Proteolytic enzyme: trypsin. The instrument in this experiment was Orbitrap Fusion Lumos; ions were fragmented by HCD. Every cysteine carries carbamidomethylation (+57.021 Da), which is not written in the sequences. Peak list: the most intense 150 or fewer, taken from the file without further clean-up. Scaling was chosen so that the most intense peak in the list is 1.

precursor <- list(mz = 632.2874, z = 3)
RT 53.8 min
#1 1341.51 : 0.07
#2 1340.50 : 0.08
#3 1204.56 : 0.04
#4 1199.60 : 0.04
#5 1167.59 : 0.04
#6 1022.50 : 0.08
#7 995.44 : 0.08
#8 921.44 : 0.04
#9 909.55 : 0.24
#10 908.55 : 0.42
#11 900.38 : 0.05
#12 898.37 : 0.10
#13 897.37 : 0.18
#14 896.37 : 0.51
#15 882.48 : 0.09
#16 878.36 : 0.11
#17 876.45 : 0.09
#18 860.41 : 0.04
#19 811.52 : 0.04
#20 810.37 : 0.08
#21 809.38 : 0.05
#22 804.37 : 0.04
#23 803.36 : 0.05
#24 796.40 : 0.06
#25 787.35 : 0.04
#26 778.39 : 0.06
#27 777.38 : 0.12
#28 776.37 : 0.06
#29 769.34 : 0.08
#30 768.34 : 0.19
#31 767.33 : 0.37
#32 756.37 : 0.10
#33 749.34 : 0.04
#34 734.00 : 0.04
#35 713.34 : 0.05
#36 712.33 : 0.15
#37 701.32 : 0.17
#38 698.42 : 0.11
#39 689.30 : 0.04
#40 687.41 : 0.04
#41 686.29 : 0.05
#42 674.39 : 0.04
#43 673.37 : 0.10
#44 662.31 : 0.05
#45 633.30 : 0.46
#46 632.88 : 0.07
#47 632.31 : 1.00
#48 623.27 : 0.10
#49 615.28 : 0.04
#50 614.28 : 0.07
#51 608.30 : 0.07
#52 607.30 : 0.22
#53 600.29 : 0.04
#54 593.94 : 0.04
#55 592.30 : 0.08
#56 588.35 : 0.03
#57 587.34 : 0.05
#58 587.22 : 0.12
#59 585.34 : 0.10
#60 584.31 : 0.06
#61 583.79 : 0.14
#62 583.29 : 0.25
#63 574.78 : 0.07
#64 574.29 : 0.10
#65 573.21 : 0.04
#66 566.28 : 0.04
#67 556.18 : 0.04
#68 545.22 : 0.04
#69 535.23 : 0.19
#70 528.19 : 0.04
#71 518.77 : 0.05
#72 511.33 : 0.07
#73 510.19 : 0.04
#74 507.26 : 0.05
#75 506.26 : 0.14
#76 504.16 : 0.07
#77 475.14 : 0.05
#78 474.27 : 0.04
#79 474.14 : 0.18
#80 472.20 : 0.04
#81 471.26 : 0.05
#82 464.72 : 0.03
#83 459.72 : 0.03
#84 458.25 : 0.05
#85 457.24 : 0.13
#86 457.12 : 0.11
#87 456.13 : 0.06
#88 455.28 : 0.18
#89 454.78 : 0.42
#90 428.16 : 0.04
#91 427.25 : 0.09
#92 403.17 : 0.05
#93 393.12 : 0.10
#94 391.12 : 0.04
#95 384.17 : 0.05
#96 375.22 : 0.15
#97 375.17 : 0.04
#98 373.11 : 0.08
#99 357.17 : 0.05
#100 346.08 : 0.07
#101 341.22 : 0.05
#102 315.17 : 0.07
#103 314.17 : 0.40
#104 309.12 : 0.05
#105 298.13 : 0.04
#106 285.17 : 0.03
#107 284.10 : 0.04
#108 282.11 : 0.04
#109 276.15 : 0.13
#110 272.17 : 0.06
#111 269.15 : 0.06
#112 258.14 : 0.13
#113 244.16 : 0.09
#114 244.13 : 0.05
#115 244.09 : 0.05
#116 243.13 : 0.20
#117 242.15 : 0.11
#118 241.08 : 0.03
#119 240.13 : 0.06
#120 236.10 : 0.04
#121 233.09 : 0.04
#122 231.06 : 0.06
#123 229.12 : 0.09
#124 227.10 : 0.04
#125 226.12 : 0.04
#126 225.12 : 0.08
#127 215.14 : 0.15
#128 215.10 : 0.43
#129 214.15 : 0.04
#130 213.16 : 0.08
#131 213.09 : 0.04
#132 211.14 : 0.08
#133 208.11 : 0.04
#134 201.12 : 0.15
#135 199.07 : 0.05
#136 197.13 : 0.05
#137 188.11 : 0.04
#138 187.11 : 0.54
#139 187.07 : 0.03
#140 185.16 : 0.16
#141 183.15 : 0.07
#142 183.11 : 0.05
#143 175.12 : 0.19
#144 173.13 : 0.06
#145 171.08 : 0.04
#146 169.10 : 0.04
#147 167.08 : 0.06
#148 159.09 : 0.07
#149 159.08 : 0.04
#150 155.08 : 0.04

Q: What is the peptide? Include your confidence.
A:
1. DVVIQDDDVECTMVEK: firm

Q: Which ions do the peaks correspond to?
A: a2 (187.11), y7 (896.37), b2 (215.10), b3 (314.17), y6 (767.33), y5 (607.30), y6 M+1 (768.34), y7 M+1 (897.37), int(QDDD) (474.14), y3 (375.22), y4 (506.26), y2 (276.15), y2-H2O (258.14), y7-H2O (878.36), int(CTM) (393.12), y7 M+2 (898.37), b4 (427.25), int(ECT-H2O) (373.11), y6 M+2 (769.34), y8 (995.44), b3 M+1 (315.17), int(DDD) (346.08), y5 M+1 (608.30), y6++ (384.17), int(QDDD) M+1 (475.14), int(VIQ) (341.22), y4 M+1 (507.26), int(IQD) (357.17), b8 (900.38), int(IQDD) (472.20), y15+++ (593.94), y3++ (188.11), int(ECT) (391.12)